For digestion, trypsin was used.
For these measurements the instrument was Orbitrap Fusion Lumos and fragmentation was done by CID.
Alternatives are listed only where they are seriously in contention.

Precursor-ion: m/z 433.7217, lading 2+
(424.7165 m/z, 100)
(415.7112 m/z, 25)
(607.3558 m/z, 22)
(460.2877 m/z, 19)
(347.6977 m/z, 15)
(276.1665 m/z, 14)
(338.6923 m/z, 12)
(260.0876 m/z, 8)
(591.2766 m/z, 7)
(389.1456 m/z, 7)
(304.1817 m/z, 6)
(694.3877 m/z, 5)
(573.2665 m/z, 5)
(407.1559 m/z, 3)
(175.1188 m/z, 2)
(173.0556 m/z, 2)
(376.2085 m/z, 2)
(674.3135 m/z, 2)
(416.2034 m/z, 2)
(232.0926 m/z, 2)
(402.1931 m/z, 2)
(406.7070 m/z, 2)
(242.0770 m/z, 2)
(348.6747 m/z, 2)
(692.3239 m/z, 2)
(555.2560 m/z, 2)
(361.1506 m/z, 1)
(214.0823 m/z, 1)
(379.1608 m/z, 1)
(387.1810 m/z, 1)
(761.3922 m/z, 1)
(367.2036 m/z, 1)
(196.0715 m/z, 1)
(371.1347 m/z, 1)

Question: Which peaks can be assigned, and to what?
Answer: y1 at 175.1188; y2 at 276.1665; y3 at 460.2877; y4 at 607.3558; y4++ at 304.1817; y5 at 694.3877; y5++ at 347.6977; y6++ at 376.2085; b2 at 173.0556; b3 at 260.0876; b4 at 407.1559; b5 at 591.2766; b6 at 692.3239; y5-H2O++ at 338.6923; y6-H2O++ at 367.2036; b3-H2O at 242.0770; b4-H2O at 389.1456; b5-H2O at 573.2665; b6-H2O at 674.3135; a3 at 232.0926; a4 at 379.1608; p-H2O++ at 424.7165

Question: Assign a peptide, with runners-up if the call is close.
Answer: DGSFK[Propionyl]TR
Probability correct: 0.90

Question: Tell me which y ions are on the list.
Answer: y1, y2, y3, y4, y5 and y6.

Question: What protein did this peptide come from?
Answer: DH domain-containing protein (AMSG_04985, A0A0L0D8H2, Thecamonas trahens), residues 943 to 949; it is shared, with other genes numbering 1.

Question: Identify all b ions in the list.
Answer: b2, b3, b4, b5 and b6.

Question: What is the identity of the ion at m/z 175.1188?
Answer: You are looking at y1 at m/z 175.1188, which corresponds to the last residue (R), charge 1+.